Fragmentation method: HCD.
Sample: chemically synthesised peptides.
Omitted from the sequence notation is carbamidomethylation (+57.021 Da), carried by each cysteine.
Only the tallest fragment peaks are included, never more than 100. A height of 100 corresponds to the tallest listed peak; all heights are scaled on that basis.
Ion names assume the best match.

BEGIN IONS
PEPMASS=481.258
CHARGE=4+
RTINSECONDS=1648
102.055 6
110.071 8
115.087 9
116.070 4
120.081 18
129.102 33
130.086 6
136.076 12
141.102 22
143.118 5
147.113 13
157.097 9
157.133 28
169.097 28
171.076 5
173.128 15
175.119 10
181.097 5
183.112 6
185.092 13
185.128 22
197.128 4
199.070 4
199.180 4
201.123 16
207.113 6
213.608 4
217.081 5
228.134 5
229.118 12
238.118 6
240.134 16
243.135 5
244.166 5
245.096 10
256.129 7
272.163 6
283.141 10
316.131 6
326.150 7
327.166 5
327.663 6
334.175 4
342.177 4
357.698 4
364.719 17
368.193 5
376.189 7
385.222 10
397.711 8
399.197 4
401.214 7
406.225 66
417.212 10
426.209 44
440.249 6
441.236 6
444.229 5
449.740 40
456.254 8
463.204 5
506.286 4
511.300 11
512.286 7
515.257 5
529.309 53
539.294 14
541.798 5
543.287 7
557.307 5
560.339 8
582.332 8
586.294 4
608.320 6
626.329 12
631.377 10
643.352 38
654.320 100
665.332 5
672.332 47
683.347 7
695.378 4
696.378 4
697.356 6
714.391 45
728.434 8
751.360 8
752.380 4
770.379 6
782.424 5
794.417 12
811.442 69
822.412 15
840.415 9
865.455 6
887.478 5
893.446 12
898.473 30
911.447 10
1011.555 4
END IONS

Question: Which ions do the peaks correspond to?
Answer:
147.113,y(1) +K
529.309,y(4) +PRE
643.352,y(5) +N
714.391,y(6) +A
357.698,y(6)²⁺
811.442,y(7) +P
406.225,y(7)²⁺
898.473,y(8) +S
449.740,y(8)²⁺
1011.555,y(9) +L
506.286,y(9)²⁺
541.798,y(10)²⁺ +A
385.222,y(11)³⁺ +A
217.081,b(2) +ES
557.307,b(5) +ARL
672.332,b(6) +D
840.415,b(8) +PA
911.447,b(9) +A
697.356,b(14)²⁺
129.102,y(1)-H2O
130.086,y(1)-NH3
511.300,y(4)-H2O
512.286,y(4)-NH3
626.329,y(5)-NH3
696.378,y(6)-H2O
794.417,y(7)-NH3
397.711,y(7)-NH3²⁺
199.070,b(2)-H2O
426.209,b(4)-H2O
213.608,b(4)-H2O²⁺
539.294,b(5)-H2O
654.320,b(6)-H2O
327.663,b(6)-H2O²⁺
376.189,b(7)-H2O²⁺
822.412,b(8)-H2O
893.446,b(9)-H2O
102.055,a(1)
141.102,int. PA-CO
157.097,int. SP-CO
157.133,int. AL-CO
169.097,int. PA
173.128,int. LS-CO
183.112,int. LS-H2O
185.092,int. SP
185.128,int. AL
201.123,int. LS
229.118,int. LD
238.118,int. SPA-H2O
240.134,int. PAA
256.129,int. SPA
283.141,int. PAN
440.249,int. PAALS
456.254,int. ARLD
665.332,int. PANPRE

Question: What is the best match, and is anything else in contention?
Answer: ESARLDPAALSPANPREK
Confidence: very strong
Close rivals: -